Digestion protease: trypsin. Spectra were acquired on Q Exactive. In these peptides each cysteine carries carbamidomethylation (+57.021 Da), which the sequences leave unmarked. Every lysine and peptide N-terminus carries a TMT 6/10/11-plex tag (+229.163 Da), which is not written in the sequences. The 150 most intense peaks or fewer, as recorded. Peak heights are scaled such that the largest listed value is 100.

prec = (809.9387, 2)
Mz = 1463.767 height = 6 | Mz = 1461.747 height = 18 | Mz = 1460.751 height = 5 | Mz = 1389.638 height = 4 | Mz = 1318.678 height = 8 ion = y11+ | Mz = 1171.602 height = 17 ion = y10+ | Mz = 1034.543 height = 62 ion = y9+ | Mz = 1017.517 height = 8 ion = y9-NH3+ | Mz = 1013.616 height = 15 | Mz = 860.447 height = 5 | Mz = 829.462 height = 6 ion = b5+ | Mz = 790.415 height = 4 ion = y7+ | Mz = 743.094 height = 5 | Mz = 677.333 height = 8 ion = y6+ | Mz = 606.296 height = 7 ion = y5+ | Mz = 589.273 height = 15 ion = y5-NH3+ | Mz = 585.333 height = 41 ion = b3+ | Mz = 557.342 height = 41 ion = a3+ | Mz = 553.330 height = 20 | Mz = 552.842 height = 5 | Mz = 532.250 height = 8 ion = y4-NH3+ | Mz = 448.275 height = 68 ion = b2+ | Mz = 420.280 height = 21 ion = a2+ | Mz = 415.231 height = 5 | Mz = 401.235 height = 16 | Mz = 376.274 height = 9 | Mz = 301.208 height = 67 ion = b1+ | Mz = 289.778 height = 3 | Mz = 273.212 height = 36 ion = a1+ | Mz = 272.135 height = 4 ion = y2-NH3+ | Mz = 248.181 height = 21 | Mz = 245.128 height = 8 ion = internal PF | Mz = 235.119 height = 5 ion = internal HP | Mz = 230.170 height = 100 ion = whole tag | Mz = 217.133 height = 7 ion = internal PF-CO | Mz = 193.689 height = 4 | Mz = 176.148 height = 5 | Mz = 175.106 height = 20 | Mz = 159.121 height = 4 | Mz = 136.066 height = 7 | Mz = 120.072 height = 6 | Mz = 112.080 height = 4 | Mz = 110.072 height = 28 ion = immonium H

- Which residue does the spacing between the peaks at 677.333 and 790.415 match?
  The step is 113.082; leucine or isoleucine (L/I) has residue mass 113.084 and matches it.

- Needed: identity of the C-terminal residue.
  Arginine, R.

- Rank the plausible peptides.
  AFHPFIAGPYNR
Confidence: confident

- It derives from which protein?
  Vigilin (HDLBP, Q00341), residues 232 to 243.

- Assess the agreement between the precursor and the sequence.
  +0.6 ppm, based on a calculated m/z of 809.9382.